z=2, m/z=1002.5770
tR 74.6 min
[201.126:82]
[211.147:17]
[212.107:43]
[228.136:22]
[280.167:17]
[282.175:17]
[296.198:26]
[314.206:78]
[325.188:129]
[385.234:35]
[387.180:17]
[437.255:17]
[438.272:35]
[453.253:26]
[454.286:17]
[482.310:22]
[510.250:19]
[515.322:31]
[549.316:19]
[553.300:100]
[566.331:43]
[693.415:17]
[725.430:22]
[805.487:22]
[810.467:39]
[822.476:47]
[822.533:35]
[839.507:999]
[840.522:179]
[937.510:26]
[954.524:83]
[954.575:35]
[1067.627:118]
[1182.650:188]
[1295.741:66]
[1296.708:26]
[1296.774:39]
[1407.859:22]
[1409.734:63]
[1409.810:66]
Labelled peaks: 201.13 -> b2 | 211.15 -> int(PL) | 228.14 -> int(LN) | 296.20 -> b3-H2O | 314.21 -> b3 | 325.19 -> int(PLN) | 438.27 -> int(PLNL) | 515.32 -> y4 | 553.30 -> int(PLNLD) | 566.33 -> int(PNIQI) | 725.43 -> y6-NH3 | 805.49 -> b8-NH3 | 810.47 -> y14++ | 822.48 -> y7-NH3 | 839.51 -> y7 | 937.51 -> y8-NH3 | 954.52 -> y8 | 1067.63 -> y9 | 1182.65 -> y10 | 1295.74 -> y11
Likeliest peptide: SLLAPLNLDIDPNIQIVR
Match confidence: 0.99
Lower-ranked matches: nothing close
Mods: none; Precursor error: -1.0 ppm; Share of listed intensity explained: 75%; Bonds covered: 9 of 17; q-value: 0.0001

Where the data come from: The sample material stems from Oncorhynchus mykiss. Posterior intestinal mucosa scraped, pooled from 3 fish, lysed in urea/thiourea/CHAPS buffer, FASP digestion with trypsin/Lys-C, iRT peptides spiked; microflow C18 LC on TripleTOF 5600+, information-dependent acquisition (Top-40) for library, SWATH for quantification. Sample details: material: posterior intestinal mucosa; treatment: Yersinia ruckeri biotype 1 (CSF007-82) bath exposure; time: 3 days post exposure; extract: FASP tryptic digest. Protein digestion was performed with trypsin. The mass spectrometer was TripleTOF 5600.